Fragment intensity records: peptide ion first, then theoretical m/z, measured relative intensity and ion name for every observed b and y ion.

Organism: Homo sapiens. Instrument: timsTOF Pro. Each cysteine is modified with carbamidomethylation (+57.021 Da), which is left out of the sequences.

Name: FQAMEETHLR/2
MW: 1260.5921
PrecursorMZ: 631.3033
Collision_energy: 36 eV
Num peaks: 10
276.134 89 b2+
288.203 89 y2+
347.171 81 b3+
425.262 62 y3+
526.310 64 y4+
655.352 38 y5+
784.395 59 y6+
915.435 100 y7+
986.472 53 y8+
1114.531 82 y9+

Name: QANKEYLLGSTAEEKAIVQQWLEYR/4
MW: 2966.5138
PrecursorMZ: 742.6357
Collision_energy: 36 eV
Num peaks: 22
467.225 81 y3+
511.756 69 y7++
571.283 75 b5+
580.309 66 y4+
653.351 100 y10++
734.347 80 b6+
766.388 49 y5+
767.873 8 b14++
781.920 85 y12++
846.441 54 y13++
847.431 41 b7+
894.447 62 y6+
923.981 52 b17++
932.484 92 y15++
976.000 47 y16++
1004.510 91 y17++
1022.505 76 y7+
1037.544 25 b19++
1061.052 71 y18++
1121.574 50 y8+
1305.695 41 y10+
1397.208 8 b24++

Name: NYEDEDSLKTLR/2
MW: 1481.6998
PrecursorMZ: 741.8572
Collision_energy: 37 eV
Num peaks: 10
278.114 99 b2+
389.251 91 y3+
407.156 89 b3+
517.346 73 y4+
630.430 90 y5+
717.462 64 y6+
832.489 57 y7+
961.531 57 y8+
1076.558 88 y9+
1205.601 100 y10+

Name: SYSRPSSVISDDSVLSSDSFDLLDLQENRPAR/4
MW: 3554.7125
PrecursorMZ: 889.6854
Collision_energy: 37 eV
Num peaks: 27
432.714 81 b8++
489.256 98 b9++
494.236 28 b4+
532.772 96 b10++
549.786 71 y9++
590.286 71 b11++
613.353 39 y5+
647.799 46 b12++
662.870 71 y11++
691.315 85 b13++
720.384 55 y12++
740.849 90 b14++
765.353 61 b7+
837.434 34 y14++
840.907 34 b16++
864.421 61 b8+
938.463 77 y16++
977.505 75 b9+
981.979 69 y17++
983.538 55 y8+
1038.521 58 y18++
1088.056 100 y19++
1179.564 6 b11+
1290.115 66 y23++
1294.591 51 b12+
1346.657 59 y24++
1381.623 37 b13+

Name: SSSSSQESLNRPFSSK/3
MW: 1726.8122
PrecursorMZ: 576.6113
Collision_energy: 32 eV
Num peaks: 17
474.767 20 y8++
518.283 74 y9++
565.298 55 y5+
582.804 61 y10++
646.833 73 y11++
690.349 43 y12++
721.399 20 y6+
733.865 76 y13++
777.381 63 y14++
780.301 28 b8+
791.361 100 b15++
820.897 37 y15++
835.442 43 y7+
948.526 60 y8+
1035.558 46 y9+
1164.601 46 y10+
1379.691 44 y12+